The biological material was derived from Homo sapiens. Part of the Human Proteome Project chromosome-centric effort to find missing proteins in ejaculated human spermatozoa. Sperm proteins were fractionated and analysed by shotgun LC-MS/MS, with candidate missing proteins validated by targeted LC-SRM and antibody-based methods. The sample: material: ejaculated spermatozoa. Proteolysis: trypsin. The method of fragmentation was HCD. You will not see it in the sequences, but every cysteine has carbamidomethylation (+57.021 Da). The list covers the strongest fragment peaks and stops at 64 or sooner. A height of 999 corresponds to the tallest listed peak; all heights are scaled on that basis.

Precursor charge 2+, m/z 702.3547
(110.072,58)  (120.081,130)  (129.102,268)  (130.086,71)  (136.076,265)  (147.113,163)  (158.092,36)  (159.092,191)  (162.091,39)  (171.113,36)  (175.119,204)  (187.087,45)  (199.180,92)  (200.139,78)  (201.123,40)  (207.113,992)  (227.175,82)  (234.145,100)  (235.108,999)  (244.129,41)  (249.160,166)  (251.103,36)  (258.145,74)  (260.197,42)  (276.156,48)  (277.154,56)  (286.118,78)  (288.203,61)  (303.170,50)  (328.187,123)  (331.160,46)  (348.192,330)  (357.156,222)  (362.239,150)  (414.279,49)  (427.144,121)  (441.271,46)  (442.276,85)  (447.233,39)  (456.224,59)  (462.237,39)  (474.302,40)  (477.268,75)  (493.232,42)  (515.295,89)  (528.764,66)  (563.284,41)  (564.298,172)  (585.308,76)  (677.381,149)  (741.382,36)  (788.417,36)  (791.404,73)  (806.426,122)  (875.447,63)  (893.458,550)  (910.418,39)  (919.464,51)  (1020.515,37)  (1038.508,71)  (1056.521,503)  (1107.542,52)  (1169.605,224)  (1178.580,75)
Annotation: immonium F (120.08), y1-H2O (129.10), y1-NH3 (130.09), immonium Y (136.08), y1 (147.11), int. LS (201.12), a2 (207.11), y2 (234.15), b2 (235.11), int. N(deam)K (244.13), int. LY-CO (249.16), int. YS (251.10), int. LY (277.15), int. SN(deam)K (331.16), b3 (348.19), y3 (362.24), y8(2+) (447.23), y4 (477.27), int. LYSE (493.23), y9(2+) (528.76), y5 (564.30), y10(2+) (585.31), y6 (677.38), y7-H2O (788.42), y7 (806.43), y8-H2O (875.45), y8 (893.46), y9-H2O (1038.51), y9 (1056.52), y10 (1169.61)
Top hit: SFLYSELSN(deam)KSK, 0.99
PTMs: deamidation on N9
Observed mass: 1402.695 Da
Residues the ladder does not order: S1-F2